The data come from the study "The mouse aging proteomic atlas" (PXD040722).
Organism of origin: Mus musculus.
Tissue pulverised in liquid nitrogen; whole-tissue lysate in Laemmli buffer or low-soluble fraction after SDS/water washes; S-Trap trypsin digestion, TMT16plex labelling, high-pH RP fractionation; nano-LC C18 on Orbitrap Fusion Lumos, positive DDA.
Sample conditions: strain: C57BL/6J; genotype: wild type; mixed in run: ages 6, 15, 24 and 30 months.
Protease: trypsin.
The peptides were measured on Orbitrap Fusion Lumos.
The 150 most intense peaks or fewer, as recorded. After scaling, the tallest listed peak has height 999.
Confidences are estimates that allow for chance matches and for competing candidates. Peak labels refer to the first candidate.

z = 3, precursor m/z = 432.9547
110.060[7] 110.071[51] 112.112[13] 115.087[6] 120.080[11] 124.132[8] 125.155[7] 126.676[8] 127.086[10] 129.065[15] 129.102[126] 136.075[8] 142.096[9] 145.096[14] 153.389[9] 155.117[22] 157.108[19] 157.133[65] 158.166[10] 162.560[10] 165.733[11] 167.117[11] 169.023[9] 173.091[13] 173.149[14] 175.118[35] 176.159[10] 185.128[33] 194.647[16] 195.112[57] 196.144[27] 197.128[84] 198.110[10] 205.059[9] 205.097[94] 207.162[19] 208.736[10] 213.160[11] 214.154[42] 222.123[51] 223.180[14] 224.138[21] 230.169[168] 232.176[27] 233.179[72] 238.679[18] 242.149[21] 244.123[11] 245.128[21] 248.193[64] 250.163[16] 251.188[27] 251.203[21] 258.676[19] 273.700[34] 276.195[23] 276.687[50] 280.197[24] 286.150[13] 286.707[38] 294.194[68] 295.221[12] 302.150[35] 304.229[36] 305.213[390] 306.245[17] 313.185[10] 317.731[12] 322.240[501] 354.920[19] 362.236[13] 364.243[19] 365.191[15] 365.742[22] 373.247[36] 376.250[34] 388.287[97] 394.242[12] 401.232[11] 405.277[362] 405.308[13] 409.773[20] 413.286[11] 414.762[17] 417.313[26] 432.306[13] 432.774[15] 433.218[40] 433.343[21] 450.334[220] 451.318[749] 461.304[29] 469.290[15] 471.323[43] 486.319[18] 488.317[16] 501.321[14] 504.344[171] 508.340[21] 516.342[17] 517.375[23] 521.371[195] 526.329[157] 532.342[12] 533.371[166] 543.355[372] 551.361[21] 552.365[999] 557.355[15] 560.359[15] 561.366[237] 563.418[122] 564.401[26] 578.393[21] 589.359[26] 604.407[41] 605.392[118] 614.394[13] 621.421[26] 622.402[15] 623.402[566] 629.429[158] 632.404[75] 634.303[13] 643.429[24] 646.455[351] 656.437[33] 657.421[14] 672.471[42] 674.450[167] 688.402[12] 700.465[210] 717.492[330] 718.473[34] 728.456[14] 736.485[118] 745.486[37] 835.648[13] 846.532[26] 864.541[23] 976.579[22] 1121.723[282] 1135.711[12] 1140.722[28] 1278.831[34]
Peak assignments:
- y1, 451.318
- y2, 552.365
- y2^2, 276.687
- y3, 623.402
- b4, 674.450
- b5, 745.486
- b5^2, 373.247
- b6, 846.532
- y3-18, 605.392
- y6-18^2, 604.407
- b4-18, 656.437
- b4-17, 657.421
- b5-17, 728.456
- b5-18^2, 364.243
- b6-18^2, 414.762
- a2, 115.087
- a4, 646.455
- a5, 717.492
- whole tag, 305.213
Proposed peptide: AAK(+304.21)VATK(+304.21) (confidence 0.60)